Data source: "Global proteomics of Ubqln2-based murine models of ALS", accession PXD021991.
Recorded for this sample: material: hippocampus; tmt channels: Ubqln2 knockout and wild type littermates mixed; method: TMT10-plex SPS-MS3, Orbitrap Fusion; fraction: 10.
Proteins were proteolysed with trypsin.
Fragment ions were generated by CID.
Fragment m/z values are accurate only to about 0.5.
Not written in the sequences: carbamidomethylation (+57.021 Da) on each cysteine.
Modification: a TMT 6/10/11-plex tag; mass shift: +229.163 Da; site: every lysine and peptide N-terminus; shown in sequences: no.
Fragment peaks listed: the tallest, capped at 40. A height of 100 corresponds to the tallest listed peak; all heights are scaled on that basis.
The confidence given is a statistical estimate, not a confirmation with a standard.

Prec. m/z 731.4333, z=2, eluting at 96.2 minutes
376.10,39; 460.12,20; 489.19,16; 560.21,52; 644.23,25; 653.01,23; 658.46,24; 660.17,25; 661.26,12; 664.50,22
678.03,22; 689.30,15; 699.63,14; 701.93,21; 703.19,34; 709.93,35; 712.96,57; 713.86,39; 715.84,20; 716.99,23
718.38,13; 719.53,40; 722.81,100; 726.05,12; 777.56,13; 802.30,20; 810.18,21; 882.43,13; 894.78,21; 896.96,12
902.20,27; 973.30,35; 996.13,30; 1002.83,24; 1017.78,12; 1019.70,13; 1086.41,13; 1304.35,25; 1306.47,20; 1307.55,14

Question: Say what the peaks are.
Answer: y1 +K = 376.10, y2 +L = 489.19, y3 +A = 560.21, y4 +E = 689.30, y5 +L = 802.30, b2 +TE = 460.12, b4 +AE = 660.17, b6 +LE = 902.20, b7 +A = 973.30, b8 +L = 1086.41, p-H2O++ = 722.81, b4 M+1 = 661.26

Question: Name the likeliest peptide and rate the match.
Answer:
  TEAELEALK (confidence 99%)

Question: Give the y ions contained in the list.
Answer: y1, y2, y3, y4 and y5.